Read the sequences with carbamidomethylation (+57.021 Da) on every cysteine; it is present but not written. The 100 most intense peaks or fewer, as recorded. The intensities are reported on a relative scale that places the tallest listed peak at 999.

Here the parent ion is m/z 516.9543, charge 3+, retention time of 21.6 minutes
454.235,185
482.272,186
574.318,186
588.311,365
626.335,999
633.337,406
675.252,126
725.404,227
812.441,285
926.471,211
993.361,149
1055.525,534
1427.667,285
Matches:
1. AVLPIENSVGGSIHR	fairly high, 90%
Calculated mass: 1547.8420 Da
Intensity explained: 64%
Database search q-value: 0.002
Order not shown by the fragments: A1-L3, P4-I5, G10-R15
Peak assignments: 626.34 = y6+ | 633.34 = y12++ | 725.40 = y7+ | 812.44 = y8+ | 926.47 = y9+ | 1055.53 = y10+

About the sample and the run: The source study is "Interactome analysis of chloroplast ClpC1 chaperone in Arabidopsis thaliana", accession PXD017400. Biological source: Arabidopsis thaliana. Recorded for this sample: material: rosette leaf, StrepTactin affinity eluate. The protease here was trypsin. MS instrument: Q Exactive.